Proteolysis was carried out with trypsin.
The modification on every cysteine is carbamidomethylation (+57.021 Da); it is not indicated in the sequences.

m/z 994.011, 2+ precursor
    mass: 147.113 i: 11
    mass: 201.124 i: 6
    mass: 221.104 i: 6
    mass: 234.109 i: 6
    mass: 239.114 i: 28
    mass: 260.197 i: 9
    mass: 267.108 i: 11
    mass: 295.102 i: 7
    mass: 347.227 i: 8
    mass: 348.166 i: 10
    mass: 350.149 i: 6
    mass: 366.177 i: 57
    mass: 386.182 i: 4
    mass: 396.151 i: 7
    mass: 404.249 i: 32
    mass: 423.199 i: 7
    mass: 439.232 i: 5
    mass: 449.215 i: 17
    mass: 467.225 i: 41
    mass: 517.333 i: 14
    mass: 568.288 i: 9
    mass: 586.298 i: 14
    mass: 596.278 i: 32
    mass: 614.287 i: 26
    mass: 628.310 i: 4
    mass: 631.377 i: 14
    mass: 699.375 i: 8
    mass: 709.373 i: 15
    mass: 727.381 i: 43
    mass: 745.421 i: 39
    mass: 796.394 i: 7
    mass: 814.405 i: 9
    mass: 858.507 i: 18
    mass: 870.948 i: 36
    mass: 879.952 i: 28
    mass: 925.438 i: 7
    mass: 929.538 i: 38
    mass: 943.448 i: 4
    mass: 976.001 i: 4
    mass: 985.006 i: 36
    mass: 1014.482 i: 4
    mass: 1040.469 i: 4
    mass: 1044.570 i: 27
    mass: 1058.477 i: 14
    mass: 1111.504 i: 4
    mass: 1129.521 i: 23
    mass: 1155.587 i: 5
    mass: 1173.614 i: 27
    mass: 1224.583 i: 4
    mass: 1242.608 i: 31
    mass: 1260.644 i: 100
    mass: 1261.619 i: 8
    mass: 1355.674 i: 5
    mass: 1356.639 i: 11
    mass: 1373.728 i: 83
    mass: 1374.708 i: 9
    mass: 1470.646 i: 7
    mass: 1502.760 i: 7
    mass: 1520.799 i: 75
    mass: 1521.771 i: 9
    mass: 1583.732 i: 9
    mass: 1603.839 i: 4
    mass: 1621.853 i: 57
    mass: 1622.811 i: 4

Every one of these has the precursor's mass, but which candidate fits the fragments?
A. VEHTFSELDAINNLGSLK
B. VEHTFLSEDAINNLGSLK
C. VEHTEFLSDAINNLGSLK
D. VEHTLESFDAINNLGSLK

Candidate B. Looking at matched b and y ions, we get 22 for A, 26 for B, 21 for C and 21 for D.

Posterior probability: 99%
What each peak is:
y(1): 147.113
y(2): 260.197
y(3): 347.227
y(4): 404.249
y(5): 517.333
y(6): 631.377
y(7): 745.421
y(8): 858.507
y(9): 929.538
y(10): 1044.570
y(11): 1173.614
y(12): 1260.644
y(13): 1373.728
y(14): 1520.799
y(15): 1621.853
y(16)^2: 879.952
b(3): 366.177
b(4): 467.225
b(5): 614.287
b(6): 727.381
b(7): 814.405
b(8): 943.448
b(9): 1058.477
b(10): 1129.521
b(11): 1242.608
b(12): 1356.639
y(11)-18: 1155.587
y(14)-18: 1502.760
y(15)-18: 1603.839
y(16)-18^2: 870.948
b(3)-18: 348.166
b(4)-18: 449.215
b(5)-18: 596.278
b(6)-18: 709.373
b(7)-18: 796.394
b(8)-18: 925.438
b(9)-18: 1040.469
b(10)-18: 1111.504
b(11)-18: 1224.583
a(2): 201.124
a(4): 439.232
a(5): 586.298
precursor-18^2: 985.006
internal HT-18: 221.104
internal HT: 239.114
internal EH: 267.108
internal HTF: 386.182